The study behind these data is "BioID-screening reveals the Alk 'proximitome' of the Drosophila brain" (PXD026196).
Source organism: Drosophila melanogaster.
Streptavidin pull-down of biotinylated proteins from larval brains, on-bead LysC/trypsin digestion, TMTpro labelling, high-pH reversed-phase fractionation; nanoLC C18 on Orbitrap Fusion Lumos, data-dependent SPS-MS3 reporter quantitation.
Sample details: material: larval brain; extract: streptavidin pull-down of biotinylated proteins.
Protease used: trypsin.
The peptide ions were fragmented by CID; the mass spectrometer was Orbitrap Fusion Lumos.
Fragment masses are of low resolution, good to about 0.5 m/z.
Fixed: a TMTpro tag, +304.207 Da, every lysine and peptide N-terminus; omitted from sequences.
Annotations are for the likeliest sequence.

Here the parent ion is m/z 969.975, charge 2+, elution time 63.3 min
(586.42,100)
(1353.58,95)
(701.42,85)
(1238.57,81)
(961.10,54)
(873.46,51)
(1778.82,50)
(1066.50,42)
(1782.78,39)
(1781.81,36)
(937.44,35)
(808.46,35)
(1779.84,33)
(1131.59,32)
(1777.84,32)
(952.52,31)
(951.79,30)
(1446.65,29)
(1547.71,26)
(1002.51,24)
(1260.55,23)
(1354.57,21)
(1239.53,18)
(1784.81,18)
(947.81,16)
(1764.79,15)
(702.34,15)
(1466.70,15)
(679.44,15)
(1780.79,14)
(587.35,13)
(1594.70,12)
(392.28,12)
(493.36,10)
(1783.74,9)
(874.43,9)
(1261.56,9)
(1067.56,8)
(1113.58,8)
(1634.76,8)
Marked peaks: 392.28 -> b1, 493.36 -> b2, 586.42 -> y5, 587.35 -> y5 isotope, 679.44 -> b3, 701.42 -> y6, 702.34 -> y6 isotope, 808.46 -> b4, 873.46 -> y8, 874.43 -> y8 isotope, 937.44 -> b5, 961.10 -> precursor-H2O++, 1002.51 -> y9, 1066.50 -> b6, 1067.56 -> b6 isotope, 1113.58 -> y10-H2O, 1131.59 -> y10, 1238.57 -> b8, 1239.53 -> b8 isotope, 1260.55 -> y11, 1261.56 -> y11 isotope, 1353.58 -> b9, 1354.57 -> b9 isotope, 1446.65 -> y12, 1466.70 -> b10, 1547.71 -> y13, 1594.70 -> b11, 1634.76 -> b12-NH3, 1764.79 -> b13
Plausible peptides: {"STWEEEGDDIQGLR": "very high, 99%"}
Molecular formula: C76[13C]7H128N20[15N]2O31 | Monoisotopic mass: 1937.9291 Da | Bonds covered: 11 of 13 | Observed mass: 1937.935 Da